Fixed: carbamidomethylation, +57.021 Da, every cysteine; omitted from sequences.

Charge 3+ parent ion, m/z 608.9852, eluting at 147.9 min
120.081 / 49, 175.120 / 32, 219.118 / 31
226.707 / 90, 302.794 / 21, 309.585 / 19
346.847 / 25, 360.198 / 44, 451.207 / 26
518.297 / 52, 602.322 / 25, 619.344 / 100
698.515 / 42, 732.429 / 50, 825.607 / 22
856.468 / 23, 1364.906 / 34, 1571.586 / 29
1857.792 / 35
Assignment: M(ox)VLLESEQFLTELTR - good
Molecular formula: C80H133N19O27S
Monoisotopic mass: 1823.9339 Da
Mass error: -0.1 ppm
Matched intensity: 51%
Bond coverage: 6 of 14
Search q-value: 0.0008
Protein match: Signal recognition particle 14 kDa protein (SRP14, P37108)
Precursor neutral mass: 1823.934 Da
Order not shown by the fragments: M1-L3, L4-E5, S6-F9, E12-T14
Fragment annotation: 175.120 is y1, 518.297 is y4, 619.344 is y5, 732.429 is y6, 360.198 is b3, 602.322 is b5, 219.118 is a2, 120.081 is imm(F)

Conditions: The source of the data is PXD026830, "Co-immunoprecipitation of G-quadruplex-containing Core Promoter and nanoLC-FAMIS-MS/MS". The sample under study is from Homo sapiens. The study asks how G-quadruplex structures in core promoter DNA influence transcription by identifying nuclear proteins that bind a biotin-labeled G4-forming core promoter DNA. Pull-downs with HEK293T nuclear extract were done with or without the G4-stabilizing ligand TMPyP4 (20 µM). Conditions of this sample: strain: HEK293T; material: nuclear extract; extract: pull-down with biotinylated G4-containing core promoter DNA; treatment: TMPyP4; dose: 20 µM. Digestion enzyme: trypsin. MS2 spectra: HCD, acquired on Orbitrap Exploris 480.